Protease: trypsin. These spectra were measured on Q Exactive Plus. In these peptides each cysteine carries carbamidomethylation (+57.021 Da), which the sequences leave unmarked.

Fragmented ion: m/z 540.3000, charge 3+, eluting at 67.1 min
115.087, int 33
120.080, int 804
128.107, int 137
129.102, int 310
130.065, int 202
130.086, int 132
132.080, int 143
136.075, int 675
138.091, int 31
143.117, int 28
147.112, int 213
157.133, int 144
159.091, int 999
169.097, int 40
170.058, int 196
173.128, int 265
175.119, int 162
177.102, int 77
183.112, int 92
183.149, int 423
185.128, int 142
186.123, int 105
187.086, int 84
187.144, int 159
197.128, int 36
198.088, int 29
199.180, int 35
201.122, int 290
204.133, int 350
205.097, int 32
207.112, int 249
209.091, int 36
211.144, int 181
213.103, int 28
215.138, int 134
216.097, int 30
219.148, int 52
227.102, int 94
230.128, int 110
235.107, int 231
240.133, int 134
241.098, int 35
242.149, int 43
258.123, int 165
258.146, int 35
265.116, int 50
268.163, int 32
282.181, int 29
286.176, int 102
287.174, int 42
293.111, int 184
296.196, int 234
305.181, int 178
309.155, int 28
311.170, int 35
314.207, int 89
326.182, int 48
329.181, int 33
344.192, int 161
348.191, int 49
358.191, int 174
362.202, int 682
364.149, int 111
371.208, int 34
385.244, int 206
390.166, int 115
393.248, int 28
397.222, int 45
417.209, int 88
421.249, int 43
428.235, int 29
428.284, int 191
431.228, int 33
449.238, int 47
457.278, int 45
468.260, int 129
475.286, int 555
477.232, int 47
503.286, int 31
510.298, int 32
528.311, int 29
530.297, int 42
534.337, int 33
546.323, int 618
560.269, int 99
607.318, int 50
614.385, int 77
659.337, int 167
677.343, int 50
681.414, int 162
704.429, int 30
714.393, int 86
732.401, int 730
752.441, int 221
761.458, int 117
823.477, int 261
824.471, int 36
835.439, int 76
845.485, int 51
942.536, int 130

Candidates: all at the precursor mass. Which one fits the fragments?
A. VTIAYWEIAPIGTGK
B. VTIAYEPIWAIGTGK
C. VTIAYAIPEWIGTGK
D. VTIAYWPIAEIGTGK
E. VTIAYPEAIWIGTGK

B = VTIAYEPIWAIGTGK. Counting the matched b and y ions gives 8 for A, 13 for B, 8 for C, 8 for D and 9 for E.

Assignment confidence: 99%
Fragment matches:
y1	147.112
y2	204.133
y3	305.181
y4	362.202
y5	475.286
y6	546.323
y7	732.401
y8	845.485
y9	942.536
b2	201.122
b3	314.207
b4	385.244
b6	677.343
y1-H2O	129.102
y1-NH3	130.086
y2-H2O	186.123
y3-H2O	287.174
y4-H2O	344.192
y5-H2O	457.278
y6-H2O	528.311
y7-H2O	714.393
y7-NH3 2+	358.191
b2-H2O	183.112
b3-H2O	296.196
b5-H2O	530.297
b6-H2O	659.337
a2	173.128
int IA-CO	157.133
int PI-CO	183.149
int IA	185.128
int TI-CO	187.144
int TI-H2O	197.128
int GTG-H2O	198.088
int AY-CO	207.112
int EP-H2O	209.091
int PI	211.144
int TI	215.138
int GTG	216.097
int EP	227.102
int WA-CO	230.128
int AY	235.107
int AIG	242.149
int WA	258.123
int YE-CO	265.116
int TIA-H2O	268.163
int TIA	286.176
int YE	293.111
int IGTG	329.181
int IAY	348.191
int AYE	364.149
int IWA	371.208
int YEP	390.166
int PIW	397.222
int TIAY	449.238
int PIWA	468.260
int IAYE	477.232
imm(Y)	136.075
imm(W)	159.091